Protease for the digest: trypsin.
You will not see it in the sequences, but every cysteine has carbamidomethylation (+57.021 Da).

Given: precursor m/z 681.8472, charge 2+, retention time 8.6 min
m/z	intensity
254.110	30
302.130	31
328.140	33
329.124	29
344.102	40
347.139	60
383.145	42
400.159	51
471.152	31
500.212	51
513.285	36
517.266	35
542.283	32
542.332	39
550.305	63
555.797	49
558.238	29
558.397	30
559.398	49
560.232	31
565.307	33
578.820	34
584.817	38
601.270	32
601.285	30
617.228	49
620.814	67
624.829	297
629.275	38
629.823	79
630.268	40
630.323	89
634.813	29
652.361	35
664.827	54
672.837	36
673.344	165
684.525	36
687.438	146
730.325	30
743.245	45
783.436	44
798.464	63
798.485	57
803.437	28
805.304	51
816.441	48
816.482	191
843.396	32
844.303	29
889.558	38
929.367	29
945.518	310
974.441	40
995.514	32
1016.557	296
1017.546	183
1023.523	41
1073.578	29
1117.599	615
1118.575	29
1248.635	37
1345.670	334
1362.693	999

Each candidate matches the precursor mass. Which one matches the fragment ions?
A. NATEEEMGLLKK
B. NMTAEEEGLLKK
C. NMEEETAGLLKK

Selected: B, NMTAEEEGLLKK. For the b and y ions, the match counts are 4 for A, 10 for B and 5 for C.

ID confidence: 99%
Marked peaks:
329.124 → b(3)-H2O
347.139 → b(3)
400.159 → b(4)-H2O
550.305 → y(10)-H2O++
558.397 → y(5)
624.829 → y(11)++
672.837 → precursor-H2O++
673.344 → precursor-NH3++
687.438 → y(6)
798.464 → y(7)-H2O
805.304 → b(7)
816.482 → y(7)
844.303 → b(8)-H2O
945.518 → y(8)
1016.557 → y(9)
1117.599 → y(10)
1248.635 → y(11)
1362.693 → precursor